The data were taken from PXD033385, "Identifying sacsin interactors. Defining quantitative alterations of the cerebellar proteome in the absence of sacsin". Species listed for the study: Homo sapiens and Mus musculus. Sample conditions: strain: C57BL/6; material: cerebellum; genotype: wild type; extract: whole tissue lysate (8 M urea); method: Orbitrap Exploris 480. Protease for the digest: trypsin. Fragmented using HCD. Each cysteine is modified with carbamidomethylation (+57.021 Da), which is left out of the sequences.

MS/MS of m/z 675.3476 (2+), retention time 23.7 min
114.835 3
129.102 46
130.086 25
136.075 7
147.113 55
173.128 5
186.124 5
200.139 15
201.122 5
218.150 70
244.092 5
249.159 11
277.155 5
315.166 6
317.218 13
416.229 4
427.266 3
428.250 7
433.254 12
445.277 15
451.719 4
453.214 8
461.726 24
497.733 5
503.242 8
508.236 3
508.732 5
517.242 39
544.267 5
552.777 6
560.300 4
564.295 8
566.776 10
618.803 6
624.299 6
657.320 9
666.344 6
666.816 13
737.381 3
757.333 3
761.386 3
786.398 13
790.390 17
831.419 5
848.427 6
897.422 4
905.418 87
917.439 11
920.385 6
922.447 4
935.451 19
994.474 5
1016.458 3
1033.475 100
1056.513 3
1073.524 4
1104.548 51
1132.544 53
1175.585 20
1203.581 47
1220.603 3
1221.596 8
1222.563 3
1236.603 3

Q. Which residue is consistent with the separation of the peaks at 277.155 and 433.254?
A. A residue mass of 156.101, that of arginine (R), matches the observed gap of 156.099.

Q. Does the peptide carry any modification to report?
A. The answer is no.

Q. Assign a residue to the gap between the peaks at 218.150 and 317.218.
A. Gap of 99.068 observed, consistent with residue mass 99.068 for valine (V).

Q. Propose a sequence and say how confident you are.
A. IYRMPEDQVAK
Confidence: 99%
Other possibilities: none

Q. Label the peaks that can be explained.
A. b8 1033.48 | b7 905.42 | y2 218.15 | y1 147.11 | b9 1132.54 | a9 1104.55 | b10 1203.58 | y1-H2O 129.10 | b8 2+ 517.24 | y1-NH3 130.09 | a10 1175.59 | b6 790.39 | y4 445.28 | y2-H2O 200.14 | y3 317.22 | y7 786.40 | b3 433.25 | a2 249.16 | y8 917.44 | b9 2+ 566.78 | b4 564.30 | b7 2+ 453.21 | immonium Y 136.08 | y4-NH3 428.25 | parent-H2O 2+ 666.34 | y10 2+ 618.80 | y2-NH3 201.12 | b2 277.16 | b8-NH3 2+ 508.73 | int. DQ 244.09 | b3-NH3 416.23 | y5 560.30 | y9-NH3 1056.51 | y4-H2O 427.27 | b8-NH3 1016.46 | y10 1236.60 | b8-H2O 2+ 508.24

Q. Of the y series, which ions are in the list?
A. y1, y2, y3, y4, y5, y7, y8 and y10.

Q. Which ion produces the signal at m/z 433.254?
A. Assignment for m/z 433.254: b3, i.e. the first 3 residues (IYR), charge 1+.